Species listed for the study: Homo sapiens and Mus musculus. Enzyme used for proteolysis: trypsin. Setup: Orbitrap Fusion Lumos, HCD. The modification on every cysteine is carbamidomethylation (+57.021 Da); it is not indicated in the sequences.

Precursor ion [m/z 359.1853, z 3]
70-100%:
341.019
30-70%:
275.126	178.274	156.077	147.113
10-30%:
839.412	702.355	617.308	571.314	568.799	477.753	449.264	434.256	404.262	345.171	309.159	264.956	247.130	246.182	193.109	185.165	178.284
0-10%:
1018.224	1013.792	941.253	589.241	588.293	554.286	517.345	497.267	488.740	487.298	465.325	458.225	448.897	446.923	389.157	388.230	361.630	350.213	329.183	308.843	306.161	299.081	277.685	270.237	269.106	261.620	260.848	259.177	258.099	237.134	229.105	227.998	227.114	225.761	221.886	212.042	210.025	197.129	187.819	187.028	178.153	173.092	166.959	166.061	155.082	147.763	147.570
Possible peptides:
1. VHHMHMRK (0.90)
Modified residues: none; Monoisotopic mass: 1074.5328 Da; Share of listed intensity explained: 15%; Bonds covered: 6 of 7; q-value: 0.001; Stretches of unproven order: M6-R7
Annotated peaks: 147.113: y1, 237.134: b2, 434.256: y3, 488.740: y7 2+, 554.286: y4-NH3, 571.314: y4, 702.355: y5, 839.412: y6